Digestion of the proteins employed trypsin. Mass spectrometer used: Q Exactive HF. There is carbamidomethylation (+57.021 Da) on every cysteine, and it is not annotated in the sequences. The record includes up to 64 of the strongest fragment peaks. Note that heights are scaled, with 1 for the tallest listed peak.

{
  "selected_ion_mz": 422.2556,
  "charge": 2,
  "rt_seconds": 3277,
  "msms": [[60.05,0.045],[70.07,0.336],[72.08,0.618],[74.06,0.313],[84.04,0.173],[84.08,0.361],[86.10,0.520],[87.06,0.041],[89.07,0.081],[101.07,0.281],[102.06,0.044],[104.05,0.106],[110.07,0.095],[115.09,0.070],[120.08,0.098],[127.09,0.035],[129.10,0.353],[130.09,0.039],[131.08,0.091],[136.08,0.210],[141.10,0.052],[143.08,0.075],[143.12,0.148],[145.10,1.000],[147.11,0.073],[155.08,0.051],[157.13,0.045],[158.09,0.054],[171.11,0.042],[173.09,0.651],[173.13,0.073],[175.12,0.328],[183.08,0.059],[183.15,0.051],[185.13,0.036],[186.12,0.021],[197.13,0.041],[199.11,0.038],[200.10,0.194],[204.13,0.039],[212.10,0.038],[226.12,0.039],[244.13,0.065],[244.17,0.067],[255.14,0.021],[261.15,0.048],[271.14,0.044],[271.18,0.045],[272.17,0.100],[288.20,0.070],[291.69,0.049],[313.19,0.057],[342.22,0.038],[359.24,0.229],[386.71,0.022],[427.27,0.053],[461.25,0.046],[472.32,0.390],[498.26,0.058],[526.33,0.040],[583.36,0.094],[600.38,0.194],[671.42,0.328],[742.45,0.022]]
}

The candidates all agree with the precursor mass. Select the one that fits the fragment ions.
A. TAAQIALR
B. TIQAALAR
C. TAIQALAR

Choose A, TAAQIALR.

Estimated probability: 99%
What each peak is: 74.06 is a1, 84.04 is immonium Q-17, 86.10 is immonium L/I, 101.07 is immonium Q, 115.09 is int(AA-28), 143.08 is int(AA), 145.10 is a2, 155.08 is b2-18, 157.13 is int(IA-28), 158.09 is y1-17, 173.09 is b2, 175.12 is y1, 185.13 is int(IA), 200.10 is int(AQ), 226.12 is b3-18, 244.13 is b3, 271.14 is int(AAQ), 271.18 is y2-17, 288.20 is y2, 313.19 is int(AQI), 342.22 is y3-17, 359.24 is y3, 472.32 is y4, 583.36 is y5-17, 600.38 is y5, 671.42 is y6, 742.45 is y7